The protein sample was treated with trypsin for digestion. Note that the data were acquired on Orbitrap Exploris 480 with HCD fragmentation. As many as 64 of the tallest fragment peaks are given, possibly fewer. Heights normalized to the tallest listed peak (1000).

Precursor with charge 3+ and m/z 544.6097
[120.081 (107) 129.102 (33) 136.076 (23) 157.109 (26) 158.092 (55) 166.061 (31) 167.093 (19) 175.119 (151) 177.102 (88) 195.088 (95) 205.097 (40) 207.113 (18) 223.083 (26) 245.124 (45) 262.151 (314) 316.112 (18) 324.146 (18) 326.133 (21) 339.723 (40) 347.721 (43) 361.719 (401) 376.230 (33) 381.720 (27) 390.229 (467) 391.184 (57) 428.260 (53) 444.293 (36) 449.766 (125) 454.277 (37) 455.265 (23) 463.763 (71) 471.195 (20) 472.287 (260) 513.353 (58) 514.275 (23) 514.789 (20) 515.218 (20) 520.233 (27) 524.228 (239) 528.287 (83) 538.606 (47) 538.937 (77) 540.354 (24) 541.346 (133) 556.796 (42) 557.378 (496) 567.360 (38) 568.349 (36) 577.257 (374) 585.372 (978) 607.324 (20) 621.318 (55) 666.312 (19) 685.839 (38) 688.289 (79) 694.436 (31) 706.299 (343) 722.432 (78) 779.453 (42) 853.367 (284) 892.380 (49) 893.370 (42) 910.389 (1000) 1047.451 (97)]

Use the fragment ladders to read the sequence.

Taking the precursor at m/z 544.6097 with its charge of 3+, we get a neutral mass of 1630.807 Da.

y ladder (C-terminus first), start = water + proton (19.018):
y1 175.119: +156.101 = R
y2 262.151: +87.032 = S
y4 520.233: +258.082 = possibly E + E
y5 577.257: +57.024 = G
y6 706.299: +129.042 = E
y7 853.367: +147.068 = F
y8 910.389: +57.022 = G
y9 1047.451: +137.062 = H
Whole peptide (MH+) minus the last y ion: 584.36 = an unassigned stretch

Take a proton (1.007) as the start and read the b series from the N-terminus:
b(n) 472.287: +471.280 = an unassigned stretch
b(n) 585.372: +113.085 = L/I
b(n) 722.432: +137.060 = H
b(n) 779.453: +57.021 = G

Reading, N- to C-terminus: <gap 471.280>LHGFEG<gap 258.082>SR (unresolved stretches are given as masses). Read L as L or I.

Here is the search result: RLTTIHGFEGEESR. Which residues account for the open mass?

Gap 471.280 -> RLTT (471.281)
Gap 258.082 -> EE (258.085)
Its calculated mass is 1630.806 Da, and the precursor gives 1630.807.

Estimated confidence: almost certain
Interpreted peaks: imm F at 120.081, y1-H2O at 157.109, y1-NH3 at 158.092, int. HG-CO at 167.093, y1 at 175.119, int. GF-CO at 177.102, int. HG at 195.088, int. GF at 205.097, y2-NH3 at 245.124, y2 at 262.151, int. EGE at 316.112, b6++ at 361.719, b7-NH3++ at 381.720, b7++ at 390.229, a4 at 444.293, b4-H2O at 454.277, b4-NH3 at 455.265, b8++ at 463.763, int. HGFE at 471.195, b4 at 472.287, y9-H2O++ at 515.218, y4 at 520.233, y9++ at 524.228, b9++ at 528.287, parent-H2O+++ at 538.606, parent-NH3+++ at 538.937, b10++ at 556.796, a5 at 557.378, b5-H2O at 567.360, b5-NH3 at 568.349, y5 at 577.257, b5 at 585.372, b11++ at 621.318, b12++ at 685.839, y6-H2O at 688.289, a6 at 694.436, y6 at 706.299, b6 at 722.432, b7 at 779.453, y7 at 853.367, y8-H2O at 892.380, y8-NH3 at 893.370, y8 at 910.389, y9 at 1047.451